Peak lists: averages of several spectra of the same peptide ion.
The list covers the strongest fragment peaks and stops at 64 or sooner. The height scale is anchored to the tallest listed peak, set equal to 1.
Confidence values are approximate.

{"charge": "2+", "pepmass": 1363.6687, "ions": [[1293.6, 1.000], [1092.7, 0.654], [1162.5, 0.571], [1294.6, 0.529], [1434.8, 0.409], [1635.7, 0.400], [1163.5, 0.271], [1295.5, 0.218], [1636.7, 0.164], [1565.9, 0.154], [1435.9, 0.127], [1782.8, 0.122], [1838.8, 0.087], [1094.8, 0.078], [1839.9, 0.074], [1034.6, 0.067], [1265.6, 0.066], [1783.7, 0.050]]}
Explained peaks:
* 1092.7 = y8
* 1162.5 = b6
* 1163.5 = b6+i
* 1265.6 = a7
* 1293.6 = b7
* 1294.6 = b7+i
* 1838.8 = b12
* 1839.9 = b12+i
Likeliest peptide: [+304.2054]-YEC[+57.0215]EFEMPEDFGPVGAIK[+304.2054] - 60%; alternatively other - 40%

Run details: Derived from Arabidopsis thaliana. Tandem mass spectra were obtained by CID. MS2 resolution: low (0.5 m/z tolerance).